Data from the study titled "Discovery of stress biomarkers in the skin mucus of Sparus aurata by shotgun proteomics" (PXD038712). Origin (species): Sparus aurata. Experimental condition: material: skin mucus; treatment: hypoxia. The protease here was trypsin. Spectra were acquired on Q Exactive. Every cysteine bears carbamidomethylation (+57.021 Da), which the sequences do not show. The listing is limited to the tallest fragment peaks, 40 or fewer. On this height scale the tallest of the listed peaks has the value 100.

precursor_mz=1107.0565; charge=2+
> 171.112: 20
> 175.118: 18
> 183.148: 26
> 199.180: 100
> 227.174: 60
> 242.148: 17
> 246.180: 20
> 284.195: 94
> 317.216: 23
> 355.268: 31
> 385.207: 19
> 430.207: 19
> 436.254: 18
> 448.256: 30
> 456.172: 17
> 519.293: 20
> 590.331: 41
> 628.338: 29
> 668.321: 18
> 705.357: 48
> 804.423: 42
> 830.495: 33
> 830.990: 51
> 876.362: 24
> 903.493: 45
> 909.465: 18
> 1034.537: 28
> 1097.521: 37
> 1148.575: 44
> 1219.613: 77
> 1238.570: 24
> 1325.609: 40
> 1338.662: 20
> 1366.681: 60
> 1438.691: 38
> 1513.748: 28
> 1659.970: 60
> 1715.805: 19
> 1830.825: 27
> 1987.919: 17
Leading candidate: IIGVDSDFFANMVVDAAMAVK
Estimated confidence: 0.99
Molecular formula: C99H157N23O30S2; Explained intensity: 60%; Backbone bonds with an ion: 17 of 20; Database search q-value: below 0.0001; Organism: Sparus aurata; Neutral mass: 2212.098 Da; Order not fixed by the main ion series: S6-D7, V20-K21
Peak annotations: 171.112 is int. IG, 199.180 is a2, 227.174 is b2, 246.180 is y2, 284.195 is b3, 317.216 is y3, 385.207 is int. IGVD, 448.256 is y4, 519.293 is y5, 590.331 is y6, 705.357 is y7, 804.423 is y8, 903.493 is y9, 1034.537 is y10, 1148.575 is y11, 1219.613 is y12, 1366.681 is y13, 1513.748 is y14, 1715.805 is y16, 1830.825 is y17
Apparently also in the isolation window: LQPPSGSELPAFNPILPPAAVTQILLLANPNK, charge 3, m/z 1107.63; its peaks: 242.148 is b2, 436.254 is b4, 909.465 is b9, 1338.662 is b13, 1659.970 is y16